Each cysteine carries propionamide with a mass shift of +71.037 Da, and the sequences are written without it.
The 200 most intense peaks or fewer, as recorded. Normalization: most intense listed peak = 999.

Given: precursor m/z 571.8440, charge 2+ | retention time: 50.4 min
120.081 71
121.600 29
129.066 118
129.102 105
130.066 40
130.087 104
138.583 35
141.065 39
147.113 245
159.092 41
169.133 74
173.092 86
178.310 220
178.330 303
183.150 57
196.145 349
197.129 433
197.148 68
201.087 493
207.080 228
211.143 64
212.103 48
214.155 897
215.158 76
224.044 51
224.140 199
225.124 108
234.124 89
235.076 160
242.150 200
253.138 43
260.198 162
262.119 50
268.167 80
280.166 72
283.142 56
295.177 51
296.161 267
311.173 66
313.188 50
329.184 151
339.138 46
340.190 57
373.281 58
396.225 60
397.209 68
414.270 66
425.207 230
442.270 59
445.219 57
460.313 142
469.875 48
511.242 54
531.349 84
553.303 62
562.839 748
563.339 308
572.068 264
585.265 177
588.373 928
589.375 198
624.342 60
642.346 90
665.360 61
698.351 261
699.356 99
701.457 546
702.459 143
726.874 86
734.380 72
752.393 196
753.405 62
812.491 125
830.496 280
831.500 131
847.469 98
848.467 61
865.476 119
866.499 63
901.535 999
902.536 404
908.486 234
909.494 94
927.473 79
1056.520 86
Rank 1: QIAEIGASLIK, probability 0.99
Modifications: none; Elemental formula: C51H91N13O16; Theoretical neutral mass: 1141.6707 Da; Cleavages seen: 9 of 10; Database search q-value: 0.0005; Measured neutral mass: 1141.673 Da
Fragment annotation:
| m/z | ion |
|---|---|
| 129.066 | internal GA |
| 129.102 | y1-H2O |
| 130.087 | y1-NH3 |
| 147.113 | y1 |
| 173.092 | internal AE-CO |
| 201.087 | internal AE |
| 214.155 | a2 |
| 215.158 | a2+i |
| 224.140 | b2-H2O |
| 225.124 | b2-NH3 |
| 242.150 | b2 |
| 260.198 | y2 |
| 295.177 | b3-H2O |
| 296.161 | b3-NH3 |
| 313.188 | b3 |
| 329.184 | internal IGAS |
| 373.281 | y3 |
| 425.207 | b4-NH3 |
| 442.270 | y9-H2O(2+) |
| 460.313 | y4 |
| 531.349 | y5 |
| 562.839 | precursor-H2O(2+) |
| 563.339 | precursor-H2O(2+)+i |
| 588.373 | y6 |
| 589.375 | y6+i |
| 665.360 | b7-H2O |
| 701.457 | y7 |
| 702.459 | y7+i |
| 752.393 | b8-H2O |
| 812.491 | y8-H2O |
| 830.496 | y8 |
| 831.500 | y8+i |
| 865.476 | b9-H2O |
| 901.535 | y9 |
| 902.536 | y9+i |

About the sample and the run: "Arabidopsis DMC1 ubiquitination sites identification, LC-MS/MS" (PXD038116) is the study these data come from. The study asks how the meiotic recombinase DMC1 of Arabidopsis is ubiquitinated and degraded. Recombinant DMC1 expressed in and purified from E. coli was ubiquitinated in vitro and analysed by LC-MS/MS to map ubiquitinated lysines. Conditions of this sample: organism: Arabidopsis thaliana; material: recombinant DMC1 protein purified from Escherichia coli; treatment: in vitro ubiquitination assay. Protein cleavage by trypsin. The mass spectrometer was Orbitrap Fusion Lumos.